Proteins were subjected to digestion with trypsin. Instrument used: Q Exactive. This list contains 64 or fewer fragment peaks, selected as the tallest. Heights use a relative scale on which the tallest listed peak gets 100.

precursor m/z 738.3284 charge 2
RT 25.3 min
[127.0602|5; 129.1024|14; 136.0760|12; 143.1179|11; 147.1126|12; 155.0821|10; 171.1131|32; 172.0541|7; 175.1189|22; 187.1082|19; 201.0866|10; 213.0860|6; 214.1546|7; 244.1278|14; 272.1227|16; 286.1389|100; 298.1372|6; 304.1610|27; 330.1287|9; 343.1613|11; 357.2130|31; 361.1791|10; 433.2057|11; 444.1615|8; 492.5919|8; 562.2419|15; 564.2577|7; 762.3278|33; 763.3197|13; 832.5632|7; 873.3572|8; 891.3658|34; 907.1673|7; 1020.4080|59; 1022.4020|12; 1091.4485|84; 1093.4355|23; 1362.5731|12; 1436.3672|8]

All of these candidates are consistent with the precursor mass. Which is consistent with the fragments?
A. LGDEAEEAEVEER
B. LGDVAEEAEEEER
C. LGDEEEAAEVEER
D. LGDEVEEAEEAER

B

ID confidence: almost certain, 99%
Peak annotations:
- 286.1389: b3
- 1091.4485: y9
- 1020.4080: y8
- 891.3658: y7
- 762.3278: y6
- 171.1131: b2
- 304.1610: y2
- 175.1189: y1
- 272.1227: int(GDV)
- 562.2419: y4
- 1362.5731: y12
- 343.1613: int(GDVA)
- 143.1179: a2
- 433.2057: y3
- 201.0866: int(AE)
- 330.1287: int(AEE)
- 873.3572: y7-18